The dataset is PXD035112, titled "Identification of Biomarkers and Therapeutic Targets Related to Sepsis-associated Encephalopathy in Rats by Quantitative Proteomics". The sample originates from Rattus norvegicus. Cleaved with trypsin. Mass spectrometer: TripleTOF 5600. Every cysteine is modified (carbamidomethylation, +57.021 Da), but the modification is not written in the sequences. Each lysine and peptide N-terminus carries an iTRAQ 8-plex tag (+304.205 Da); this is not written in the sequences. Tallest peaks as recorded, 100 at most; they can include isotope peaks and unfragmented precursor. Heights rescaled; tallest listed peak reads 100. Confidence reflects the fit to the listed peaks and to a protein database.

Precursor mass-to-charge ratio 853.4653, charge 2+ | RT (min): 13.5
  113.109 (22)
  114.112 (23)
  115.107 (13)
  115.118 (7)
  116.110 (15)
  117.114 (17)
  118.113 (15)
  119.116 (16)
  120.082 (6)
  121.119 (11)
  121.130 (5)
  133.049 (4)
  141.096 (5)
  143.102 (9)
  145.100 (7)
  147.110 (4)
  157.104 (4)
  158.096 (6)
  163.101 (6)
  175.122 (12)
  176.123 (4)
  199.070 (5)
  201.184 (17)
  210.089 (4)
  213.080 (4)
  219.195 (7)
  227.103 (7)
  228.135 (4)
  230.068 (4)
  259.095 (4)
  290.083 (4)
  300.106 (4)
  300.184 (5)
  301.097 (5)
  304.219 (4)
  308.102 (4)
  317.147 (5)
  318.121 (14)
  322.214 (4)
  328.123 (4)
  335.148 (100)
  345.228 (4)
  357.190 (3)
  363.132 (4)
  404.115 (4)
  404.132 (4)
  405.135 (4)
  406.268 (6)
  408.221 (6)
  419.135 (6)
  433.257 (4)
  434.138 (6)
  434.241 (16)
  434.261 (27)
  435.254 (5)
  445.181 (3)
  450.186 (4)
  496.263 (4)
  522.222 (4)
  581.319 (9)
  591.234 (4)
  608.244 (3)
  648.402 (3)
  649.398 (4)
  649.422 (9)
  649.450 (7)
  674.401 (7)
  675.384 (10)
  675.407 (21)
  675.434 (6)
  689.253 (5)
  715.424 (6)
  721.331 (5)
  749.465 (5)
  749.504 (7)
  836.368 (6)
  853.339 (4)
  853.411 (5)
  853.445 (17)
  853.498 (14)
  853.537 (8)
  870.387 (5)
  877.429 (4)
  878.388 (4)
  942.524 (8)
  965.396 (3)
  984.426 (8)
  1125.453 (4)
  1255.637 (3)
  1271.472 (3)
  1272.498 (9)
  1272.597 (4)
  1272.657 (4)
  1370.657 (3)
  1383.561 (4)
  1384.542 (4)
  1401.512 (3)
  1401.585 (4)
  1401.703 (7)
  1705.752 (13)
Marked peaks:
| m/z | ion |
|---|---|
| 175.122 | y1 +R |
| 345.228 | y3 +VA |
| 715.424 | y6 +QLE |
| 942.524 | y8 +NI |
| 1272.657 | y11 +NTD |
| 434.261 | b1 +E |
| 158.096 | y1-17 |
| 1255.637 | y11-17 |
| 406.268 | a1 |
| 113.109 | tag reporter |
| 114.112 | tag reporter |
| 115.107 | tag reporter |
| 115.118 | tag reporter |
| 116.110 | tag reporter |
| 117.114 | tag reporter |
| 118.113 | tag reporter |
| 119.116 | tag reporter |
| 121.119 | tag reporter |
| 176.123 | y1+i |
Peptide: ENTDNIQLEVAR, probability 0.90
Formula: C64[13C]7H120N21[15N]O26; Theoretical neutral mass: 1704.8949 Da; Backbone bonds with an ion: 5 of 11; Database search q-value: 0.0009; Order not fixed by the main ion series: N2-D4, N5-I6, Q7-E9, V10-A11